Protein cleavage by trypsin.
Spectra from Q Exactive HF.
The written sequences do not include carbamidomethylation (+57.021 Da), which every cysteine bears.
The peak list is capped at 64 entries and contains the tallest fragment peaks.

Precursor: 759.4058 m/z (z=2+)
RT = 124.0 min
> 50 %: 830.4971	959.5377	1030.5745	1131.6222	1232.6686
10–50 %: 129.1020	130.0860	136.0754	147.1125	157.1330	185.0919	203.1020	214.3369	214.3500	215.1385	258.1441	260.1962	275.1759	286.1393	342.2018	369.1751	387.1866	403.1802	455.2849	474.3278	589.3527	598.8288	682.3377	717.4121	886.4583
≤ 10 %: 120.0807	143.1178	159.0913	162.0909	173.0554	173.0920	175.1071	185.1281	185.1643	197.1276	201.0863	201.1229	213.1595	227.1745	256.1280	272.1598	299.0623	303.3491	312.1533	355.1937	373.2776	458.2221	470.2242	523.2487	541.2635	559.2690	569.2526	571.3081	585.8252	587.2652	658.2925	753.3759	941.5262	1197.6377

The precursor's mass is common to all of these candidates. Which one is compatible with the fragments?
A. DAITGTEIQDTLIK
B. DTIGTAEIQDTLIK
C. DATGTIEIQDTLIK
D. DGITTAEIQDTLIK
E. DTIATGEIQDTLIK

D

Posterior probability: 0.99
Assignments: y1 (147.1125), y2 (260.1962), y3 (373.2776), y4 (474.3278), y5 (589.3527), y6 (717.4121), y7 (830.4971), y8 (959.5377), y9 (1030.5745), y10 (1131.6222), y11 (1232.6686), b2 (173.0554), b3 (286.1393), b4 (387.1866), b6 (559.2690), y1-H2O (129.1020), y1-NH3 (130.0860), y8-H2O (941.5262), b4-H2O (369.1751), b5-H2O (470.2242), b6-H2O (541.2635), a3 (258.1441), internal TA (173.0920), internal TT-CO (175.1071), internal TT-H2O (185.0919), internal IT-H2O (197.1276), internal AE (201.0863), internal TT (203.1020), internal IT (215.1385), internal LI (227.1745), internal GIT (272.1598), internal TTAE (403.1802), internal IQDT (458.2221)